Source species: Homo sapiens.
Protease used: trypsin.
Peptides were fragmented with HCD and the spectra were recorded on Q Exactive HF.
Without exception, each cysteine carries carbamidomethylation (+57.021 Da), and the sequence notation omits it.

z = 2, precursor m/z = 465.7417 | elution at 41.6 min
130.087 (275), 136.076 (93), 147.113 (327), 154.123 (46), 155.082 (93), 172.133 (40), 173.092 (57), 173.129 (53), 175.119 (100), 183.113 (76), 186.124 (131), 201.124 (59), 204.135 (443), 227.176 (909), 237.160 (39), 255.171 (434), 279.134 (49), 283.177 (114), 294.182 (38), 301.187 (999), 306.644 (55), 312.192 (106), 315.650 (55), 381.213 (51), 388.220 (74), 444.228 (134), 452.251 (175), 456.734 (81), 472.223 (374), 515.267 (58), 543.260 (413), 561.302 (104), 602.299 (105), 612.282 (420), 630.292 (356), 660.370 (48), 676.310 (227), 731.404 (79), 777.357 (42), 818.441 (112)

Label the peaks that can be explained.
y1-NH3+ 130.09 | y1+ 147.11 | internal PG 155.08 | y2-H2O+ 186.12 | y2+ 204.14 | y3-H2O+ 283.18 | y3+ 301.19 | y4+ 388.22 | a4+ 444.23 | precursor-H2O++ 456.73 | b4+ 472.22 | b5+ 543.26 | a6+ 602.30 | b6-H2O+ 612.28 | b6+ 630.29

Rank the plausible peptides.
- WGVEASPGK - strong, 90%

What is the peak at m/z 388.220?
The identity of the m/z 388.220 peak is y4+: the last 4 residues (SPGK), charge 1+.

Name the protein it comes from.
Zinc finger and BTB domain-containing protein 3 (ZBTB3, Q9H5J0), residues 8 to 16.

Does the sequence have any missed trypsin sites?
Count: 0.

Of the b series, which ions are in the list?
b4, b5 and b6.